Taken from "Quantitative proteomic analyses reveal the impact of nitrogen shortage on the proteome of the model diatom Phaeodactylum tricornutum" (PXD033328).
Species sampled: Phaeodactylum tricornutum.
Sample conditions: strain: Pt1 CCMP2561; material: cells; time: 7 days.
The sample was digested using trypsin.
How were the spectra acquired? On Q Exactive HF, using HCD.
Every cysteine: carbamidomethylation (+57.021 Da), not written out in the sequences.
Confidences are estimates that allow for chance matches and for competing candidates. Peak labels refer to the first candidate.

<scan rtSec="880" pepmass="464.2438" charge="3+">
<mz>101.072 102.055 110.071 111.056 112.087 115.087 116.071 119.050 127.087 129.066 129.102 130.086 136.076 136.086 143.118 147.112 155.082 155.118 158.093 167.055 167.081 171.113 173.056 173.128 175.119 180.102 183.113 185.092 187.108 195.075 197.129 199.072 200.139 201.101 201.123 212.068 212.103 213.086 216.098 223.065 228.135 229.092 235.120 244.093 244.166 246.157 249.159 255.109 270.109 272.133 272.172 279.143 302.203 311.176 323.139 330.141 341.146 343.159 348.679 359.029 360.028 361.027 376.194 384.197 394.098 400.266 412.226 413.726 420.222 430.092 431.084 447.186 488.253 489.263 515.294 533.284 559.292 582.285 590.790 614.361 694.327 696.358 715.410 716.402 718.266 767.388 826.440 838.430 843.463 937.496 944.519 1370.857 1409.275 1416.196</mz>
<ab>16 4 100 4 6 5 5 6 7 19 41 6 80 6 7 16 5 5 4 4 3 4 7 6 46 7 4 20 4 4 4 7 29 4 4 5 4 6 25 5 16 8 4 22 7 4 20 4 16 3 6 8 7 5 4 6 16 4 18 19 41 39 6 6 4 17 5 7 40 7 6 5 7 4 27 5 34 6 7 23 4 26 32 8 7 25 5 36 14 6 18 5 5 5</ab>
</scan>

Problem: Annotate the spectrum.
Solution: [(110.071, "imm. H"), (175.119, "y1"), (838.430, "y8"), (559.292, "y5"), (696.358, "y6"), (767.388, "y7"), (244.093, "internal DGA"), (348.679, "y6^2+"), (341.146, "internal PDGA"), (101.072, "imm. Q"), (228.135, "internal GAV"), (270.109, "internal PDG"), (488.253, "y4"), (590.790, "y12^2+"), (937.496, "y9"), (384.197, "y7^2+"), (112.087, "imm. R-NH3"), (582.285, "y12-NH3^2+"), (533.284, "y11^2+"), (246.157, "y2"), (158.093, "y1-NH3"), (343.159, "internal DGAV")]

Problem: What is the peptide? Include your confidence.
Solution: IPDGAVAAHANQAR (99%)

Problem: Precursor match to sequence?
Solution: Using the theoretical m/z of 464.2444, one obtains an error of -1.2 ppm.

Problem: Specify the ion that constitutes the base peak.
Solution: m/z 110.071 is imm. H: the immonium ion of histidine.

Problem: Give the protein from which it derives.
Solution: Dipeptidase (PHATRDRAFT_32733, B7FSH0), residues 190 to 203.